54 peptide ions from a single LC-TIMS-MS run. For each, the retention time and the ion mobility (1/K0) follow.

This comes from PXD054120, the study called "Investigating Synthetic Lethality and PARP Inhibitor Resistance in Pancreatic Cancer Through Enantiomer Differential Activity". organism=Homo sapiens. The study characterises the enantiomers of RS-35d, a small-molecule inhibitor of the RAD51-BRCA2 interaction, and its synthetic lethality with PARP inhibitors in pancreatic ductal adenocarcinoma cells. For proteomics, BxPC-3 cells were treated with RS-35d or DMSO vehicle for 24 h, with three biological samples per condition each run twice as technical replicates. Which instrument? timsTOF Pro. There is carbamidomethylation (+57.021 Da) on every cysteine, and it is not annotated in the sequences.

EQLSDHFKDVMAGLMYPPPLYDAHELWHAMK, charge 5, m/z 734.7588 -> 1/K0 1.025, RT 53.5 min
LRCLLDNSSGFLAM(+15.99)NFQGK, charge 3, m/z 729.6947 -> 1/K0 0.980, RT 57.0 min
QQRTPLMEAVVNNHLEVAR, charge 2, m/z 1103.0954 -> 1/K0 1.286, RT 26.6 min
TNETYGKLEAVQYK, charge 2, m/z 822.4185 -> 1/K0 1.056, RT 24.1 min
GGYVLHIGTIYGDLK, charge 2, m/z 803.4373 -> 1/K0 1.108, RT 39.7 min
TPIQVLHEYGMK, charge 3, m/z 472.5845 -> 1/K0 0.815, RT 31.5 min
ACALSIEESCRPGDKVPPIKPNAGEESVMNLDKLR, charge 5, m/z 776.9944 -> 1/K0 1.062, RT 35.4 min
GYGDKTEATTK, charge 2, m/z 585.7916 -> 1/K0 0.902, RT 10.7 min
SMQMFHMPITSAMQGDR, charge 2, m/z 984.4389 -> 1/K0 1.155, RT 39.2 min
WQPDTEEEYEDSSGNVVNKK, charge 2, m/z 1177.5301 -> 1/K0 1.251, RT 25.7 min
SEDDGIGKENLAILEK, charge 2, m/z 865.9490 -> 1/K0 1.108, RT 32.7 min
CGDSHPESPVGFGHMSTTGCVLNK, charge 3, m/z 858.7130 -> 1/K0 0.968, RT 28.6 min
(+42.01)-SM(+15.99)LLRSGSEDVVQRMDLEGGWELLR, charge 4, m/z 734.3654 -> 1/K0 0.955, RT 50.0 min
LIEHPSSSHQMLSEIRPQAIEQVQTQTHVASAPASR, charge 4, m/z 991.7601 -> 1/K0 1.044, RT 31.4 min
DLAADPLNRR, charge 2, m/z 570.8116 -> 1/K0 0.909, RT 23.2 min
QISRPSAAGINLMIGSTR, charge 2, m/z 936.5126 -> 1/K0 1.157, RT 34.0 min
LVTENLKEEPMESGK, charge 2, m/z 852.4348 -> 1/K0 1.103, RT 23.7 min
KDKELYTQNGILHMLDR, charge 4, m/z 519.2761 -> 1/K0 0.835, RT 33.6 min
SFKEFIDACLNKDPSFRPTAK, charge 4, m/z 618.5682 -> 1/K0 0.888, RT 35.9 min
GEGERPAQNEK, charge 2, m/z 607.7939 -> 1/K0 0.883, RT 6.9 min
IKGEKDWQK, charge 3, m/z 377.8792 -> 1/K0 0.720, RT 7.8 min
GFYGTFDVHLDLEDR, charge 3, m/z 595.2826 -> 1/K0 0.844, RT 58.3 min
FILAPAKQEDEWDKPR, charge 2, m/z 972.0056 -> 1/K0 1.180, RT 29.2 min
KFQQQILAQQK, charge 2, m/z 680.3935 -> 1/K0 0.984, RT 18.7 min
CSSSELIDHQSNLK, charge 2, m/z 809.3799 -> 1/K0 1.055, RT 19.8 min
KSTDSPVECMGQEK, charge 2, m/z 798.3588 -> 1/K0 1.016, RT 16.9 min
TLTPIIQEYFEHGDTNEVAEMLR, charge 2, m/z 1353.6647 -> 1/K0 1.375, RT 51.5 min
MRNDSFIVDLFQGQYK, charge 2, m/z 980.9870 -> 1/K0 1.161, RT 47.4 min
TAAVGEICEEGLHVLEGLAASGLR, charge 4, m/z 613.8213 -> 1/K0 0.891, RT 57.4 min
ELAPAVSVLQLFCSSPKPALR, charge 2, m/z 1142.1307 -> 1/K0 1.387, RT 52.9 min
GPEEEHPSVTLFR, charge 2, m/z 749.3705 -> 1/K0 1.027, RT 28.5 min
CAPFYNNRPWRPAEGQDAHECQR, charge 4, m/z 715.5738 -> 1/K0 0.943, RT 22.6 min
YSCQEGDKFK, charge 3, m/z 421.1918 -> 1/K0 0.756, RT 13.8 min
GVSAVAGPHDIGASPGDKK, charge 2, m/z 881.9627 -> 1/K0 1.154, RT 18.2 min
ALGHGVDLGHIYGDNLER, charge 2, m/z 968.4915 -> 1/K0 1.144, RT 31.7 min
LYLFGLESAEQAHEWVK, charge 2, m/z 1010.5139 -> 1/K0 1.279, RT 45.2 min
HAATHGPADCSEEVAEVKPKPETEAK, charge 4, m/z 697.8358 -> 1/K0 0.950, RT 16.8 min
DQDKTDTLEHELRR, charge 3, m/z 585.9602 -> 1/K0 0.838, RT 19.8 min
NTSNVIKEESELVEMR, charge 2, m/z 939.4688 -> 1/K0 1.187, RT 34.4 min
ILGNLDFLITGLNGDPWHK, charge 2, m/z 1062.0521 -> 1/K0 1.295, RT 55.8 min
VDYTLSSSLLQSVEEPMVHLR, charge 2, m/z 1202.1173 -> 1/K0 1.380, RT 51.4 min
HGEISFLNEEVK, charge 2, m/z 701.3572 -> 1/K0 0.993, RT 30.5 min
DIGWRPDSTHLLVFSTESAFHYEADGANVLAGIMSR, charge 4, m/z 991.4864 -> 1/K0 0.965, RT 58.6 min
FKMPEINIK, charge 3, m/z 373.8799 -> 1/K0 0.754, RT 33.8 min
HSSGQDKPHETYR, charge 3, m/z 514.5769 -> 1/K0 0.824, RT 7.0 min
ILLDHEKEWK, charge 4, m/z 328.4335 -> 1/K0 0.694, RT 22.2 min
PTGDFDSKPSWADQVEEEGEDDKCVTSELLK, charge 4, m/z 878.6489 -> 1/K0 0.994, RT 40.8 min
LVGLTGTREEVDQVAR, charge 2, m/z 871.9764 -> 1/K0 1.151, RT 28.8 min
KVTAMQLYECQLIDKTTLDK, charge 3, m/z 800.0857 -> 1/K0 1.011, RT 37.0 min
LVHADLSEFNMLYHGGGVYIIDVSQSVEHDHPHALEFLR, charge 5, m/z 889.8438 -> 1/K0 1.091, RT 51.5 min
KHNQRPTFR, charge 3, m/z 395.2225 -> 1/K0 0.743, RT 6.9 min
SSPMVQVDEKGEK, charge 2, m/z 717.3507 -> 1/K0 1.020, RT 17.1 min
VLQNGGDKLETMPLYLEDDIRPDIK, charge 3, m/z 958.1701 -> 1/K0 1.193, RT 43.3 min
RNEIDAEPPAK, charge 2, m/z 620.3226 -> 1/K0 0.902, RT 15.2 min